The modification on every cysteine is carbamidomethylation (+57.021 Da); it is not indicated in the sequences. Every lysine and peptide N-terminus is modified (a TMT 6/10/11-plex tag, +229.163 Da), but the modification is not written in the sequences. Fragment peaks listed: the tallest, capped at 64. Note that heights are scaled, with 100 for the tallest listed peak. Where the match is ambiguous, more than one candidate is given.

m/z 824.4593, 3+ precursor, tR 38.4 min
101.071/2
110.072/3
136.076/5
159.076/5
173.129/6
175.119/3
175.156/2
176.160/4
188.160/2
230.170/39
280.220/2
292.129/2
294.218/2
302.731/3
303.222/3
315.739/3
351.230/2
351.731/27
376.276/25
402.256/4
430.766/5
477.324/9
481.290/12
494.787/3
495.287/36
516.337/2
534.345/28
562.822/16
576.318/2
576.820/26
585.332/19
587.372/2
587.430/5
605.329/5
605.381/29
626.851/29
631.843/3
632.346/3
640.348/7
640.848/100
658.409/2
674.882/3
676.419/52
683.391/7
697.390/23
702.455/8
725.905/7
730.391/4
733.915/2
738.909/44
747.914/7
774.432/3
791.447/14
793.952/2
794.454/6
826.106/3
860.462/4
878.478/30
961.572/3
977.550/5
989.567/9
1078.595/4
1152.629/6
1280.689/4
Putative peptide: KDTGEYQLTVSN[+0.9840]AAGTK (firm, 99%)
Chemical formula: C99[13C]12H182N23[15N]3O36 | Calculated mass: 2470.3524 Da | Precursor error: +1.5 ppm | Share of listed intensity explained: 78% | Backbone bonds with an ion: 16 of 16 | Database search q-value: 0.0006 | Protein's organism: Mus musculus | Observed mass: 2470.356 Da
Peaks accounted for: Q immonium = 101.07; Y immonium = 136.08; int. TG = 159.08; cleaved tag = 230.17; int. YQ = 292.13; b1++ = 294.22; b2++ = 351.73; y1 = 376.28; b3++ = 402.26; b4++ = 430.77; y2 = 477.32; b5++ = 495.29; y3-H2O = 516.34; y3 = 534.35; b6++ = 576.82; y4-H2O = 587.37; b1 = 587.43; y4 = 605.38; b7-H2O++ = 631.84; b7-H2O++ isotope = 632.35; b7++ = 640.85; y5-H2O = 658.41; y5 = 676.42; b8++ = 697.39; b2 = 702.46; b9-H2O++ = 738.91; b9++ = 747.91; y6 = 791.45; y7-H2O = 860.46; y7 = 878.48; a5 = 961.57; y8 = 977.55; b5 = 989.57; y9 = 1078.60; b6 = 1152.63; b7 = 1280.69

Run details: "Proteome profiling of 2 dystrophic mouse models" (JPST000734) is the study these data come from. The origin of the sample is Mus musculus. Experimental condition: strain: C57BL/6 background; material: tibialis anterior muscle; health: mixed: healthy and Duchenne muscular dystrophy models; time: 16 weeks of age; multiplexed genotypes: wild type, mdx, mdx52 (3 mice each); fraction: IEF fraction 37. The digestion used trypsin. MS2 spectra: HCD, acquired on Q Exactive.